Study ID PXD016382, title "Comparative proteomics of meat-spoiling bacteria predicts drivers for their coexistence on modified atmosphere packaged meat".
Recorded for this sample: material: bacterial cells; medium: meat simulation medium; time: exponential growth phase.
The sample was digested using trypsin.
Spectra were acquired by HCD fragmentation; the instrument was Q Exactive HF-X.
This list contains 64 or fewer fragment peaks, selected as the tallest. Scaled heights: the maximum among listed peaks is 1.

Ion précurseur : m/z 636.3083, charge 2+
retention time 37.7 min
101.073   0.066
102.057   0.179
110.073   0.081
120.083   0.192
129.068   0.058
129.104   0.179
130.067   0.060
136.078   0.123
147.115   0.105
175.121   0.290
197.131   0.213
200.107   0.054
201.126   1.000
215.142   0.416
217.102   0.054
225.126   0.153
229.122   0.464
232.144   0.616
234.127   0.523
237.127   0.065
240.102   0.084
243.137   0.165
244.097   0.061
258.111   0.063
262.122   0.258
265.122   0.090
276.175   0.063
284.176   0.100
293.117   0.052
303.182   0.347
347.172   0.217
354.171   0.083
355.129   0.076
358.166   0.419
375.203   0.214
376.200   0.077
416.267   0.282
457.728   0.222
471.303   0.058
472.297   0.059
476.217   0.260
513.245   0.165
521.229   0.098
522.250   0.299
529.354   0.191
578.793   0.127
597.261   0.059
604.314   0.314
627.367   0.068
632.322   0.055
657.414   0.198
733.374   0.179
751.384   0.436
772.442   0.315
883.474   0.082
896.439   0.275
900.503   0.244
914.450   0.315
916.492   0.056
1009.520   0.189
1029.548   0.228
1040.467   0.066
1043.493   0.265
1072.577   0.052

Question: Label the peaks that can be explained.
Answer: imm E = 102.06 | imm F = 120.08 | imm Y = 136.08 | y1 = 175.12 | a2 = 201.13 | int IE-28 = 215.14 | int IE-18 = 225.13 | b2 = 229.12 | y2 = 232.14 | int IE = 243.14 | int EY-28 = 265.12 | int FK = 276.18 | int EY = 293.12 | y3 = 347.17 | b3 = 358.17 | y7^2 = 457.73 | y4 = 476.22 | y8-18^2 = 513.25 | b4 = 521.23 | y8^2 = 522.25 | y9^2 = 578.79 | y5 = 604.31 | y6-18 = 733.37 | y6 = 751.38 | y7-18 = 896.44 | y7 = 914.45 | b8 = 1040.47 | y8 = 1043.49

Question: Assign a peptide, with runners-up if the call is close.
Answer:
- DIEYFKEN(+0.98)GR (99%)

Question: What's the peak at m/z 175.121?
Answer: What appears at m/z 175.121 is y1, namely the last residue (R), charge 1+.

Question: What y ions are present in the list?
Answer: y1, y2, y3, y4, y5, y6, y7, y8 and y9.

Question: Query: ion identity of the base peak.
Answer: For m/z 201.126, the assignment is a2: the first 2 residues (DI), charge 1+, minus CO.